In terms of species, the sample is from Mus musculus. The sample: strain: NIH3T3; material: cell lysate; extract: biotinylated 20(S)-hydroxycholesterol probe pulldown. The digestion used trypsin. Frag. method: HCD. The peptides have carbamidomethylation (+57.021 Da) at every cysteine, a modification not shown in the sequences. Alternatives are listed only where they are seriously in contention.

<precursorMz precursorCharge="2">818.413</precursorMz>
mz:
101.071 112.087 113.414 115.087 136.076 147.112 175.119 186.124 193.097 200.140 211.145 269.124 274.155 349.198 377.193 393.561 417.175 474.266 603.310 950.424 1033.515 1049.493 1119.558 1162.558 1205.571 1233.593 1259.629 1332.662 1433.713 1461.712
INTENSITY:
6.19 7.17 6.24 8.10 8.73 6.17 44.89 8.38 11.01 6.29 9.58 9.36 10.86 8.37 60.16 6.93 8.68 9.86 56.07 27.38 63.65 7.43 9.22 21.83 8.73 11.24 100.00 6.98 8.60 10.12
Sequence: GYRPLVTMDEAVER, 99%
Matched intensity: 83% | Backbone bonds with an ion: 8 of 13 | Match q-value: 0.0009 | Organism: Mus musculus | Termini: one end was not made by the enzyme | Order taken from the database: G1-R3, P4-L5, T7-D9
Ion assignments:
175.119  y1
474.266  y4
603.310  y5
950.424  y8
1049.493  y9
1259.629  y11
377.193  b3
1033.515  b9
1162.558  b10
1233.593  b11
1332.662  b12
1461.712  b13
193.097  a2
349.198  a3
1433.713  a13
211.145  internal PL
112.087  imm R-NH3
136.076  imm Y